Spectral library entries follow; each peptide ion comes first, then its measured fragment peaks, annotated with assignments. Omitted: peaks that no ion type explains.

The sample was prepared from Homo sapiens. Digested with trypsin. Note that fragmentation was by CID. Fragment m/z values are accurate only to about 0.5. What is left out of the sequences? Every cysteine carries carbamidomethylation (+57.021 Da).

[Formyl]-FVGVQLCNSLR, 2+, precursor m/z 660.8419
275.08 15 b(2)
288.19 20 y(2)
332.15 65 b(3)
375.25 20 y(3)
403.35 9 a(4)
431.26 92 b(4)
432.27 16 b(4) M+1
472.32 10 y(4)-17
489.33 33 y(4)
490.45 7 y(4) M+1
495.42 10 y(8)^2+
541.36 7 b(5)-18
559.35 33 b(5)
573.39 18 y(10)^2+
649.35 75 y(5)
650.42 23 y(5) M+1
651.98 34 precursor-18^2+
672.38 47 b(6)
673.39 15 b(6) M+1
762.46 54 y(6)
763.40 18 y(6) M+1
890.49 100 y(7)
891.45 32 y(7) M+1
1033.43 21 b(9)
1034.57 16 b(9) M+1
1046.59 15 y(9)
1128.65 17 y(10)-17 or b(10)-18
Confidence in the match: good, 90%